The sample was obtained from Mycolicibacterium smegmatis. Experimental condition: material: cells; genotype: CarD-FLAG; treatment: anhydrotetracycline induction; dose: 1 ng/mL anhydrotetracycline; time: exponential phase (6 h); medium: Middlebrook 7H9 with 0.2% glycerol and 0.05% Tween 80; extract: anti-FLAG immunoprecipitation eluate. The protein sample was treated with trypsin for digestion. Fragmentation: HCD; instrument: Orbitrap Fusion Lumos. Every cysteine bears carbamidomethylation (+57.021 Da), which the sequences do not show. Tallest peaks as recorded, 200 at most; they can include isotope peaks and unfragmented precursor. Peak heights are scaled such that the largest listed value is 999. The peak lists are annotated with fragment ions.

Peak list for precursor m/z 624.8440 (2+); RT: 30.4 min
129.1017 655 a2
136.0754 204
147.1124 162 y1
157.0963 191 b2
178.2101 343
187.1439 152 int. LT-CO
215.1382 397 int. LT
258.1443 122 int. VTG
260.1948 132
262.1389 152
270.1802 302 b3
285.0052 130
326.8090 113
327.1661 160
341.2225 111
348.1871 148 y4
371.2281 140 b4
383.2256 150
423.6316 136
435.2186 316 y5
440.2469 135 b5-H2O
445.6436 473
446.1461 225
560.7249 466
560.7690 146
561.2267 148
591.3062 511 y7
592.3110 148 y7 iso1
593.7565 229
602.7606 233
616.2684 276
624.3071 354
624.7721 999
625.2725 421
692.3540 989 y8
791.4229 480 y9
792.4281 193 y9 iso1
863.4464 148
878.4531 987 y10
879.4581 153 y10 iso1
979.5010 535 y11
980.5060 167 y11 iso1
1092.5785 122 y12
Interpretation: GVLTSVTGVSGSGK
Estimated probability: 0.99
Runners-up: -
Modified residues: none | Precursor error: +1.1 ppm | Protein's organism: Mycolicibacterium smegmatis | Measured neutral mass: 1247.673 Da | Peptide ends: one end was not made by the enzyme | Order not fixed by the main ion series: G1-V2, G8-V9, G11-G13